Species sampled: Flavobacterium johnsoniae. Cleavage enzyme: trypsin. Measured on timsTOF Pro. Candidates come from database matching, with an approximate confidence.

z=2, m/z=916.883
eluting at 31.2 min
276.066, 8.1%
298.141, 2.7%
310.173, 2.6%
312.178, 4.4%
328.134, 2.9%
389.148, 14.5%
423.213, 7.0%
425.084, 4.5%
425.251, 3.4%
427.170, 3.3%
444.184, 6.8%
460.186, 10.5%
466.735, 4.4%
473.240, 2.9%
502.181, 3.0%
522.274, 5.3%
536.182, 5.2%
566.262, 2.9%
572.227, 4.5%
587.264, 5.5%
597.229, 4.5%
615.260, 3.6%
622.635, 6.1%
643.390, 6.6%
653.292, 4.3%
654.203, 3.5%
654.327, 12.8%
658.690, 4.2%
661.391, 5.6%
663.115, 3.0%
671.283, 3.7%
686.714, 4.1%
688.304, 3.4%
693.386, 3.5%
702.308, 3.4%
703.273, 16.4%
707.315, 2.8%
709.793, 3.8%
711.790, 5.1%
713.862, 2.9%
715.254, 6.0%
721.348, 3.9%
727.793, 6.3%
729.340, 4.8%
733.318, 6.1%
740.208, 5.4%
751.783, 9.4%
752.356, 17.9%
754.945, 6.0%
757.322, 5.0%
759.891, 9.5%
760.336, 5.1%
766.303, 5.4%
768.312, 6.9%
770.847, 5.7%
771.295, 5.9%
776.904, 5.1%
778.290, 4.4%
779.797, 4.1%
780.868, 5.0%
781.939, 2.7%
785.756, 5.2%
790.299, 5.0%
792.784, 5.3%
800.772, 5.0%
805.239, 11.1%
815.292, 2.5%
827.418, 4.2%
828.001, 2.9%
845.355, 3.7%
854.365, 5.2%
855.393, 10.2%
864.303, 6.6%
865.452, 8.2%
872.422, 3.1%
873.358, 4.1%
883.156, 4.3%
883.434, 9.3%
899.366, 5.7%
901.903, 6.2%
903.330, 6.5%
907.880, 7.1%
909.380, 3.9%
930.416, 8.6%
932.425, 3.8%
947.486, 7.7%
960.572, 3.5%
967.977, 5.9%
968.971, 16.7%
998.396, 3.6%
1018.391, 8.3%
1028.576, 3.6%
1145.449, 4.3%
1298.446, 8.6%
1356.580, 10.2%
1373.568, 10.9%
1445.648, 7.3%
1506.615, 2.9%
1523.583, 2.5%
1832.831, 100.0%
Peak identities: y2 310.173, y3 473.240, y7 930.416, y11 1373.568, b2 276.066, b3 389.148, b4 460.186, b6 703.273, b13 1523.583, y11-NH3 1356.580, y13-NH3^2+ 770.847, b7-NH3 815.292, parent-H2O^2+ 907.880
Peptide candidates:
1) N[Deamidated]C[Carbamidomethyl]LAQDEANDDLYYK [0.99]
Modifications: deamidation on N1 and carbamidomethylation on C2; Elemental formula: C77H113N19O31S; Bonds covered: 7 of 14; Residues the ladder does not order: N1-C2, Q5-D6, E7-A8, N9-L12, Y14-K15